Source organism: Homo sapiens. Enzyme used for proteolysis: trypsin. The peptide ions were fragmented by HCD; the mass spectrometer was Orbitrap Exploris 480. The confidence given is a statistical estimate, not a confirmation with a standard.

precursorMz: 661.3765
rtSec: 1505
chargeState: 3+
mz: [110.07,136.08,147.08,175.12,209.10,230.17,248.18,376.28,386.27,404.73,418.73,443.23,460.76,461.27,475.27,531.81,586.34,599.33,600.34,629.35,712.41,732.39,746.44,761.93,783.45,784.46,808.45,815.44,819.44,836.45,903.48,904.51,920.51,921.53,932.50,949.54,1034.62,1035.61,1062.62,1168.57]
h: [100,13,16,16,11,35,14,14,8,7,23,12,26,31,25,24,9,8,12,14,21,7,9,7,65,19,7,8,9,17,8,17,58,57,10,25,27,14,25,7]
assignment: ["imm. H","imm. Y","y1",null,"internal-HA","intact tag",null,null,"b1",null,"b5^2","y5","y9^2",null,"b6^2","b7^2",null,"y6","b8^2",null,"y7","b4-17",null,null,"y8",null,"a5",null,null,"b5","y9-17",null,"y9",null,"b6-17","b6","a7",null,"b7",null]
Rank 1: [TMT6plex]-RYEASLIHALRPAGAQ
ID confidence: very high, 99%
Modified residues: a TMT 6/10/11-plex tag on the N-terminus
Molecular formula: C85[13C]4H145N26[15N]O24
Theoretical neutral mass: 1981.1060 Da
Explained intensity: 70%
Backbone bonds with an ion: 9 of 15
Protein's organism: Homo sapiens
Precursor neutral mass: 1981.108 Da
Cleavage: one end was not made by the enzyme